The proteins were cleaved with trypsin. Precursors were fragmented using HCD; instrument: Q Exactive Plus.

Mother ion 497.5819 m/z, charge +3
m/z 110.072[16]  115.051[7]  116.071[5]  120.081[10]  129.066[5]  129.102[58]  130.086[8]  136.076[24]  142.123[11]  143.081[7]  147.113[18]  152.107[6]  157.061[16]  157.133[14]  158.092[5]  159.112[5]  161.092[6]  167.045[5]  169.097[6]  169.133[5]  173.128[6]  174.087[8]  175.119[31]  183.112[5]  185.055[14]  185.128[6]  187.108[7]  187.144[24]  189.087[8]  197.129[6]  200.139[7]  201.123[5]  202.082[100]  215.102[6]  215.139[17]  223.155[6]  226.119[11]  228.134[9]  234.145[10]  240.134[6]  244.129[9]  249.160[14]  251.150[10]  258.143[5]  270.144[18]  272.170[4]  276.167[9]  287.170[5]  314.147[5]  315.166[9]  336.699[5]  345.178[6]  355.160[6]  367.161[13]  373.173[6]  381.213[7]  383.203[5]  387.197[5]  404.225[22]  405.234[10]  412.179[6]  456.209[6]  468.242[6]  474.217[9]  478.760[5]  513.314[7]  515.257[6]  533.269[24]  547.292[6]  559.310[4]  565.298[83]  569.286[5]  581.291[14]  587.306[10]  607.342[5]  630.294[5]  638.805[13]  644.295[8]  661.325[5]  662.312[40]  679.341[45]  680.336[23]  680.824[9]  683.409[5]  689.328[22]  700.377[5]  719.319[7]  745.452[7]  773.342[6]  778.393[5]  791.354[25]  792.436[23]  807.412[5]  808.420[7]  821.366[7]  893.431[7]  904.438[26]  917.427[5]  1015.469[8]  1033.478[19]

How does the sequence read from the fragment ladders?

Charge 3+ and m/z 497.5819 put the neutral mass of the precursor at 1489.724 Da.

y series, reading in from the C-terminus, initial value water plus a proton (19.018):
y1 175.119: +156.101 = R
y2 276.167: +101.048 = T
y3 404.225: +128.058 = Q
y4 533.269: +129.044 = E
y5 662.312: +129.043 = E
y6 791.354: +129.042 = E
y7 904.438: +113.084 = L/I
y8 1033.478: +129.040 = E
Delta mass, final y ion to intact peptide (MH+): 457.25 = an unread stretch

b-ion series, N-terminus onward, starting at 1.007 (a proton):
b2 215.139: +214.132 = a gap that could be L/I + T
b 587.306: +372.167 = perhaps W + W

Joining the ladders at b 215.139 and y 1033.478: 243.12 = a gap that could be D + K, or R + S

From these steps alone: [214.132 Da][243.12 Da]ELEEEQTR. Any L could be I.

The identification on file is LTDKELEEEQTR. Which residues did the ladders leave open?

- LT: calculated 214.132, observed 214.132
- DK: calculated 243.122, observed 243.12
Whole peptide: calculated 1489.726 Da, measured 1489.724.

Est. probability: 0.99
Annotated peaks: 662.31 y5, 175.12 y1, 904.44 y7, 791.35 y6, 187.14 a2, 533.27 y4, 404.23 y3, 689.33 y11^2, 1033.48 y8, 215.14 b2, 581.29 y9^2, 638.81 y10^2, 587.31 b5, 276.17 y2, 474.22 int(TDKE), 1015.47 y8-H2O, 644.30 y5-H2O, 373.17 int(DKE), 773.34 y6-H2O, 345.18 int(TDK), 515.26 y4-H2O, 197.13 b2-H2O, 355.16 int(DKE-H2O), 158.09 y1-NH3, 387.20 y3-NH3, 630.29 y10-NH3^2, 559.31 a5
Likely co-fragmented peptide: SNINPSFSK, charge 2, m/z 497.25; its peaks: 147.11 y1, 202.08 b2, 234.15 y2, 315.17 b3, 381.21 y3, 468.24 y4, 565.30 y5, 679.34 y6